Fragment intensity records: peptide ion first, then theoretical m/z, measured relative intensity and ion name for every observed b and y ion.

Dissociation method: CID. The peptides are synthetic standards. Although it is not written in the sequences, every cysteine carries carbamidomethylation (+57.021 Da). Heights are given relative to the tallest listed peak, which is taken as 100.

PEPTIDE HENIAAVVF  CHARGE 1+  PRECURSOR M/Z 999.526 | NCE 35
- 364.223;1 y3
- 381.152;2 b3
- 435.260;1 y4
- 494.236;6 b4
- 506.297;1 y5
- 565.273;8 b5
- 619.381;3 y6
- 636.310;17 b6
- 733.424;1 y7
- 735.378;76 b7
- 834.447;100 b8
- 862.467;1 y8

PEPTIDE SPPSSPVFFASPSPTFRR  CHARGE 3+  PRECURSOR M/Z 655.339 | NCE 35
- 185.092;1 b2
- 282.145;1 b3
- 290.172;1 y4^2+
- 331.220;1 y2
- 338.698;1 y5^2+
- 369.177;1 b4
- 382.214;1 y6^2+
- 456.209;1 b5
- 474.257;1 y8^2+
- 583.309;1 y10^2+
- 676.389;1 y5
- 706.378;1 y12^2+
- 754.904;5 y13^2+
- 763.421;1 y6
- 798.420;3 y14^2+
- 799.398;1 b8
- 841.936;7 y15^2+
- 890.462;100 y16^2+
- 895.449;1 b17^2+
- 938.989;1 y17^2+
- 946.467;1 b9
- 1017.504;1 b10
- 1165.611;1 y10
- 1201.589;1 b12

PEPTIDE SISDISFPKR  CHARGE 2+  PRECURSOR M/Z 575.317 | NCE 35
- 175.119;4 y1
- 201.123;14 b2
- 288.155;5 b3
- 303.214;2 y2
- 317.687;2 y5^2+
- 374.229;10 y6^2+
- 400.267;39 y3
- 403.182;20 b4
- 431.743;5 y7^2+
- 475.259;100 y8^2+
- 488.261;10 b9^2+
- 516.266;8 b5
- 531.801;8 y9^2+
- 547.335;33 y4
- 603.298;3 b6
- 634.367;84 y5
- 747.451;29 y6
- 750.367;3 b7
- 847.420;2 b8
- 862.478;16 y7
- 949.510;65 y8
- 975.515;2 b9
- 1062.594;1 y9

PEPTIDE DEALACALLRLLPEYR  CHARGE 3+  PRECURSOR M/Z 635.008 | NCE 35
- 234.116;1 y3^2+
- 245.077;5 b2
- 282.642;5 y4^2+
- 316.114;7 b3
- 338.182;1 y2
- 339.184;1 y5^2+
- 429.198;4 b4
- 467.225;1 y3
- 473.777;4 y7^2+
- 500.235;6 b5
- 530.319;5 y8^2+
- 564.278;100 y4
- 586.861;2 y9^2+
- 613.832;38 b11^2+
- 622.380;2 y10^2+
- 660.266;1 b6
- 670.374;89 b12^2+
- 677.362;7 y5
- 702.395;7 y11^2+
- 718.900;1 b13^2+
- 731.303;1 b7
- 737.914;38 y12^2+
- 783.421;1 b14^2+
- 790.446;6 y6
- 794.456;17 y13^2+
- 829.974;31 y14^2+
- 844.387;2 b8
- 864.953;1 b15^2+
- 894.495;1 y15^2+
- 946.547;1 y7
- 957.471;2 b9
- 1059.631;1 y8
- 1113.572;3 b10
- 1172.715;1 y9
- 1226.656;6 b11
- 1243.752;1 y10
- 1339.740;2 b12
- 1565.836;1 b14

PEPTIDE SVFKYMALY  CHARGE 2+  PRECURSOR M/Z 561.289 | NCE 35
- 182.081;34 y1
- 187.108;18 b2
- 295.165;26 y2
- 313.171;1 b5^2+
- 334.176;5 b3
- 366.202;10 y3
- 414.210;4 b7^2+
- 462.271;7 b4
- 468.238;15 y7^2+
- 470.752;32 b8^2+
- 497.243;5 y4
- 625.334;4 b5
- 660.306;5 y5
- 756.375;19 b6
- 788.401;9 y6
- 827.412;49 b7
- 935.470;90 y7
- 940.496;100 b8
- 1034.538;1 y8

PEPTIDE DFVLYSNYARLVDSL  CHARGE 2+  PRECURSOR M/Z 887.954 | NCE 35
- 263.103;1 b2
- 334.161;5 y3
- 362.171;3 b3
- 387.229;1 y7^2+
- 433.229;1 y4
- 468.761;1 y8^2+
- 475.255;4 b4
- 546.313;4 y5
- 569.299;1 y10^2+
- 615.301;85 b10^2+
- 638.318;4 b5
- 650.830;1 y11^2+
- 671.843;64 b11^2+
- 702.414;8 y6
- 707.372;11 y12^2+
- 721.377;100 b12^2+
- 725.350;2 b6
- 773.452;5 y7
- 778.891;7 b13^2+
- 822.407;53 b14^2+
- 830.441;1 y14^2+
- 839.393;1 b7
- 936.515;2 y8
- 1002.457;3 b8
- 1050.558;2 y9
- 1073.494;7 b9
- 1137.590;5 y10
- 1229.595;22 b10
- 1300.653;3 y11
- 1342.679;25 b11
- 1413.737;2 y12
- 1441.747;34 b12
- 1556.774;6 b13
- 1643.806;1 b14